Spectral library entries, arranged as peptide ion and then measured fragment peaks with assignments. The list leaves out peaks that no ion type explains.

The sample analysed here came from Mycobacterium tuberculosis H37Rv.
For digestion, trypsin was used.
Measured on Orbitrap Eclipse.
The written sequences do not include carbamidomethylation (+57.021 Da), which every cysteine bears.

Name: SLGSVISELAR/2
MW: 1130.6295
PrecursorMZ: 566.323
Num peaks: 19
145.061 40 int. GS
173.129 934 a2
175.119 191 y1
183.113 114 b2-18
185.165 107 int. VI-28
201.124 241 b2
213.161 52 int. VI
258.146 111 b3
327.167 109 b4-18
345.180 51 b4
359.242 82 y3
426.235 55 b5-18
488.282 62 y4
575.317 397 y5
688.400 746 y6
787.469 265 y7
874.498 182 y8
913.506 53 y9-18
931.522 999 y9
Reliability: secure, 99%

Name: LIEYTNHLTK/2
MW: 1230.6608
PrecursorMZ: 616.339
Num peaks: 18
129.102 115 y1-18
136.075 72 Y immonium
147.113 96 y1
199.181 999 a2
215.140 68 int. LT
227.176 251 b2
248.159 95 y2
265.120 79 int. YT
361.248 84 y3
494.250 113 y8-18^2
498.296 87 y4
559.792 86 y9^2
713.400 244 y6
859.444 77 y7-17
876.461 431 y7
987.488 178 y8-18
1005.500 930 y8
1118.580 146 y9
Reliability: secure, 99%